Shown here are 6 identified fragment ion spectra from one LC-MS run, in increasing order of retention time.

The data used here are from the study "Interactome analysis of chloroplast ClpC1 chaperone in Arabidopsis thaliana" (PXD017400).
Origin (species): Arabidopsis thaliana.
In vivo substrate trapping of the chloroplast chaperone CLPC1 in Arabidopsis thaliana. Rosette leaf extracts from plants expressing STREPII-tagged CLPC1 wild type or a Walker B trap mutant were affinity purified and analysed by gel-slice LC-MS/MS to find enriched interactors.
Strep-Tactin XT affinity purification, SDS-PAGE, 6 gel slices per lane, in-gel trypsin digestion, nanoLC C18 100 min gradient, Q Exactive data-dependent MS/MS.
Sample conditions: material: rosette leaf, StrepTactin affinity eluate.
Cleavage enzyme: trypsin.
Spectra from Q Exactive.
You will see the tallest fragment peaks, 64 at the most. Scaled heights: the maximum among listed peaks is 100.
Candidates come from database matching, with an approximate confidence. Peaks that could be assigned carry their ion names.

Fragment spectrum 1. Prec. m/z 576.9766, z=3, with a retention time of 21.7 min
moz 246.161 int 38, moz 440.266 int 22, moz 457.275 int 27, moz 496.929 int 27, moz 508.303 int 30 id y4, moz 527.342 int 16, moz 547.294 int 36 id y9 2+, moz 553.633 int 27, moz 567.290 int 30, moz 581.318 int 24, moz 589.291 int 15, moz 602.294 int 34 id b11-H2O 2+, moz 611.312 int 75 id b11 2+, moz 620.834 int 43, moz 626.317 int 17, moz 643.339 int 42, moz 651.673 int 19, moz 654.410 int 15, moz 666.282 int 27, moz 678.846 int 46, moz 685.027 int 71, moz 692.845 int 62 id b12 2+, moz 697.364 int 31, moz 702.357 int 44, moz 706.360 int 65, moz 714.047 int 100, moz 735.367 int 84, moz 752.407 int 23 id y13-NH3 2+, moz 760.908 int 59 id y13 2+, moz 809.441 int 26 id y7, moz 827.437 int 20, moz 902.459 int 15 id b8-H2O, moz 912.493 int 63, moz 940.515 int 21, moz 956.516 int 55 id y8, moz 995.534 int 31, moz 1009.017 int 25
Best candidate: AHKDLAHFETAYVVK (probable, 90%)
Backbone bonds with an ion: 6 of 14

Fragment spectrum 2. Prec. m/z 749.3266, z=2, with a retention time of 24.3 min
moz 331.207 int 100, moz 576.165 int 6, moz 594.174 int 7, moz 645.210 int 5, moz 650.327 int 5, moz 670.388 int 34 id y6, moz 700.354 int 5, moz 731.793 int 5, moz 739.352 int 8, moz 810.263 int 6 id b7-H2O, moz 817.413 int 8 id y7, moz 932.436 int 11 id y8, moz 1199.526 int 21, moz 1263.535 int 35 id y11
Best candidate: SFDDTDM(+15.99)PEIPSK (probable, 90%)
Backbone bonds with an ion: 4 of 12

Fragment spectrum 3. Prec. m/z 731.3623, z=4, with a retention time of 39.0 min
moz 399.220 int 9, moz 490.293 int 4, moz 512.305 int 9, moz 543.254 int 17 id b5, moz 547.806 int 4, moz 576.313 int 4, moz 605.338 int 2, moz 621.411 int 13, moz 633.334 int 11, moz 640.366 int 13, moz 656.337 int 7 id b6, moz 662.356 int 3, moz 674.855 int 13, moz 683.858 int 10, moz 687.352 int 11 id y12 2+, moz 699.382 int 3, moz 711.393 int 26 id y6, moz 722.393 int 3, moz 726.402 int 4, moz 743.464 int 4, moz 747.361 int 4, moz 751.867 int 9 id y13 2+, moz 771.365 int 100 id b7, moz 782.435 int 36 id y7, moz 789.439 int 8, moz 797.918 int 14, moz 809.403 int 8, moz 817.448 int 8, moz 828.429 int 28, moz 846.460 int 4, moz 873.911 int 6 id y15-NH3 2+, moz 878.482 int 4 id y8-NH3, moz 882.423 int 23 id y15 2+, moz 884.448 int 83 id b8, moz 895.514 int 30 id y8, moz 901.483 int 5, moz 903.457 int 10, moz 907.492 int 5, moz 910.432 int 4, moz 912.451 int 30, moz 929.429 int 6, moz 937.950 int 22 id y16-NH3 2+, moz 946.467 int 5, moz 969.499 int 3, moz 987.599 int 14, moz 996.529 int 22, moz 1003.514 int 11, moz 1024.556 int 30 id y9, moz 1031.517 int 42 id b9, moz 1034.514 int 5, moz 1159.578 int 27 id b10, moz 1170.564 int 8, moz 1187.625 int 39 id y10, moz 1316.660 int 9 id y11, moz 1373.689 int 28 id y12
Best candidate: ARAEDLDLFQFNEGEYELAAQLHSR (confident, 99%)
Backbone bonds with an ion: 14 of 24

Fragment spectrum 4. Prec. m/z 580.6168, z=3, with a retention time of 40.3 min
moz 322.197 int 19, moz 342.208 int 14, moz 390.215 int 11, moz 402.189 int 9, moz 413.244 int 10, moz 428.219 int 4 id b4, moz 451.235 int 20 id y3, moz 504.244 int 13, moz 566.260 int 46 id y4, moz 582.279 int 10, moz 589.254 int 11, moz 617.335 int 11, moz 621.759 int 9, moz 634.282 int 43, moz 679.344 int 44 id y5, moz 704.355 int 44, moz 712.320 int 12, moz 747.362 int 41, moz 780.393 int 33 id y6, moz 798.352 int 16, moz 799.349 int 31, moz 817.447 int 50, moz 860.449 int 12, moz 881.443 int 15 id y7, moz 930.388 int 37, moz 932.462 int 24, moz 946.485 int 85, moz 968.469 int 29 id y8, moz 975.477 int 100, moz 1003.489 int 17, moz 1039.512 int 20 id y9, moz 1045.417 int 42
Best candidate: GELQC(+57.02)IASTTLDEFR (confident, 99%)
Backbone bonds with an ion: 8 of 14
Probably co-isolated: AIDLIDEAGSR/2 at m/z 580.30, with y4 390.215, b4 413.244, y6 634.282, y8 860.449, y9 975.477

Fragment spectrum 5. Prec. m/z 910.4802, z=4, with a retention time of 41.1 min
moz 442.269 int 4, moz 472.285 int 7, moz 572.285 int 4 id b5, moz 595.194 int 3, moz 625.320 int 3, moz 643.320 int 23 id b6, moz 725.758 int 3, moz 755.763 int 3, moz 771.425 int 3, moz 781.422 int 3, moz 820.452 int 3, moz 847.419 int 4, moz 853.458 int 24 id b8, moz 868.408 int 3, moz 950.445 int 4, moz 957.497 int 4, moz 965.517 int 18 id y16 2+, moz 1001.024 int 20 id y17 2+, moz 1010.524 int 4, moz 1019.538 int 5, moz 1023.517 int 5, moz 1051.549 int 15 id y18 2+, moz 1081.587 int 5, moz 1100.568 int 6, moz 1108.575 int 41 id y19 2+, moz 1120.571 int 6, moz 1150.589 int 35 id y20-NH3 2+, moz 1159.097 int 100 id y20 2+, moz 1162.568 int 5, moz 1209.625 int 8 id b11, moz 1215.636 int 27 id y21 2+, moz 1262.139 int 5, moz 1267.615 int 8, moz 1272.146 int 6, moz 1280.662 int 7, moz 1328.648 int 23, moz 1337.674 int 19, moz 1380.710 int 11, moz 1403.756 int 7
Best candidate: THGYLAPIIDQLTNTALDSEVTNREERPFPLK (probable, 90%)
Backbone bonds with an ion: 9 of 31

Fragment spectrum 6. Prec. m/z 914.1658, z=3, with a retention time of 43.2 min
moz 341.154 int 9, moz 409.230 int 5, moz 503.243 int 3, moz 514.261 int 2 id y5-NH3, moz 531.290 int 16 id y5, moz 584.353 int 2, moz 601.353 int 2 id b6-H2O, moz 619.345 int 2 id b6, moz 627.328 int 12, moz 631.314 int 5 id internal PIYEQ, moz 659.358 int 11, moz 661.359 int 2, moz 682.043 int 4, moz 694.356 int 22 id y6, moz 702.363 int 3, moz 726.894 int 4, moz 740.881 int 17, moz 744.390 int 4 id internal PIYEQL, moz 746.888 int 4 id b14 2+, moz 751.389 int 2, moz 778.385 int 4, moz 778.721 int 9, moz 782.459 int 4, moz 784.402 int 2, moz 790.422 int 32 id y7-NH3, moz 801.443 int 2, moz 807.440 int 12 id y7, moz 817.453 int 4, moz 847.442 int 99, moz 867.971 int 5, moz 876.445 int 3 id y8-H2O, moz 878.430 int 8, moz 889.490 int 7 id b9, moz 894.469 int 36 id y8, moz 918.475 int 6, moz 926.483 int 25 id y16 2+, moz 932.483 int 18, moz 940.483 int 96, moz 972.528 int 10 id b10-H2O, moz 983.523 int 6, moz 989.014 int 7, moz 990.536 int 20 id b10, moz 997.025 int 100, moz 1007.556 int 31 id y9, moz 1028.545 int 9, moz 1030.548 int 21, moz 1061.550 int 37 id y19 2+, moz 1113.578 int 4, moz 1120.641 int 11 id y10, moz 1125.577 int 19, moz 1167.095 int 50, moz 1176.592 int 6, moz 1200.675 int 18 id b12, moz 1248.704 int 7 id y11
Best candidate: ALHSPIAQATPIYEQLLSLYPTSAR (probable, 90%)
Backbone bonds with an ion: 11 of 24